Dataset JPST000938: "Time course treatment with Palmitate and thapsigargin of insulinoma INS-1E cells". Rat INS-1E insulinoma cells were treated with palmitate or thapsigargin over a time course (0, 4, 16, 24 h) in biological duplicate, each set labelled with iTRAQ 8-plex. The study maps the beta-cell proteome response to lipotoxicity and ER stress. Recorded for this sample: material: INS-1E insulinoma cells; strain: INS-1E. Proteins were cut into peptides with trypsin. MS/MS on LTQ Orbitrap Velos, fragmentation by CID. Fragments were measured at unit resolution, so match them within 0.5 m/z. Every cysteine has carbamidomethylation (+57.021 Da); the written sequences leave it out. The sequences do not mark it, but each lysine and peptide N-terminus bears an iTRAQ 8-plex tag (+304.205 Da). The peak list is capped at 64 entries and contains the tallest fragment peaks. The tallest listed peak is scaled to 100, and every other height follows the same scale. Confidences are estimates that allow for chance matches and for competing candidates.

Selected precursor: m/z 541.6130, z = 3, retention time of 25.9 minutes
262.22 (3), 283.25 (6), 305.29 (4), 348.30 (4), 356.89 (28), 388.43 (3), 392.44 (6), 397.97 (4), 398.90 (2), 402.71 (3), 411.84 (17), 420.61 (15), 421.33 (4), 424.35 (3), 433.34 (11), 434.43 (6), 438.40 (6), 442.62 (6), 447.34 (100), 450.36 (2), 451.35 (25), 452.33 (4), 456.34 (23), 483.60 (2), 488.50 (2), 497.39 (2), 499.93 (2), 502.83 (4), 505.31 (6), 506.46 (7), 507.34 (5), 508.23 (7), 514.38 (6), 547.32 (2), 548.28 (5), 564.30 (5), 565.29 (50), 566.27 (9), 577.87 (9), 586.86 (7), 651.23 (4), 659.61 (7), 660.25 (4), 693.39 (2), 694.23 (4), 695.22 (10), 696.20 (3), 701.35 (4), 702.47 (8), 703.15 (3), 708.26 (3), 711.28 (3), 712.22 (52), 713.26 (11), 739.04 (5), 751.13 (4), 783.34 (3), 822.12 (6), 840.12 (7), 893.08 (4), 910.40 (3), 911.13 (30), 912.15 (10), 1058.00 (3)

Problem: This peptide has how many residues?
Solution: Residues: 9.

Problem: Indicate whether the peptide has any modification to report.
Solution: Yes. On the peptide: oxidation on M4.

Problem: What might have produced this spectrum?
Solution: DGDM(ox)TAFNK
How sure: 99%

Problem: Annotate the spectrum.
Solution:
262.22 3 unassigned
283.25 6 unassigned
305.29 4 unassigned
348.30 4 unassigned
356.89 28 y3++
388.43 3 unassigned
392.44 6 unassigned
397.97 4 unassigned
398.90 2 unassigned
402.71 3 unassigned
411.84 17 b5-H2O++
420.61 15 b5++
421.33 4 unassigned
424.35 3 unassigned
433.34 11 unassigned
434.43 6 unassigned
438.40 6 unassigned
442.62 6 y5++
447.34 100 b6-H2O++
450.36 2 unassigned
451.35 25 y1
452.33 4 y1 13C
456.34 23 b6++
483.60 2 unassigned
488.50 2 unassigned
497.39 2 unassigned
499.93 2 unassigned
502.83 4 unassigned
505.31 6 unassigned
506.46 7 unassigned
507.34 5 unassigned
508.23 7 unassigned
514.38 6 unassigned
547.32 2 unassigned
548.28 5 unassigned
564.30 5 unassigned
565.29 50 y2
566.27 9 y2 13C
577.87 9 b8-H2O++
586.86 7 unassigned
651.23 4 unassigned
659.61 7 unassigned
660.25 4 unassigned
693.39 2 unassigned
694.23 4 unassigned
695.22 10 y3-NH3
696.20 3 y3-NH3 13C
701.35 4 unassigned
702.47 8 unassigned
703.15 3 unassigned
708.26 3 unassigned
711.28 3 unassigned
712.22 52 y3
713.26 11 y3 13C
739.04 5 unassigned
751.13 4 unassigned
783.34 3 y4
822.12 6 unassigned
840.12 7 b5
893.08 4 unassigned
910.40 3 unassigned
911.13 30 b6
912.15 10 b6 13C
1058.00 3 unassigned

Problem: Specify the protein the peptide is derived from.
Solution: Eukaryotic translation initiation factor 4E nuclear import factor 1 (Eif4enif1, A0A8I6A9M0, Rattus norvegicus), residues 497 to 505.